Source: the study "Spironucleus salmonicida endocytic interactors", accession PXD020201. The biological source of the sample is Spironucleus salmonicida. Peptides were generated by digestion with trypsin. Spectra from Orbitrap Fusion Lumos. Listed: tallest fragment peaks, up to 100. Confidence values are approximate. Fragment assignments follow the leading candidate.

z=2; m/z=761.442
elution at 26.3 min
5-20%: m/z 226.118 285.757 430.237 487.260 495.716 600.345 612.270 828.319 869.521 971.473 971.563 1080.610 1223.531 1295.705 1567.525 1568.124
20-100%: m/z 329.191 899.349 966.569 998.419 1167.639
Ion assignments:
  329.191 y3 +PGR
  430.237 y4 +T
  487.260 y5 +G
  600.345 y6 +I
  869.521 y9 +GLV
  966.569 y10 +P
  1080.610 y11 +N
  1167.639 y12 +S
  1295.705 y13 +Q
Match: ILQSNPGLVIGTPGR, 0.99
Mods: none
Matched intensity: 58%
Source protein: ATP-dependent RNA helicase (SS50377_12300, V6LSL7)
Organism: Spironucleus salmonicida
Precursor neutral mass: 1520.869 Da
Likely co-fragmented peptide: EGIPQVADYEDRM/2 at m/z 761.85, with y6 828.319, y7 899.349, y8 998.419, y10 1223.531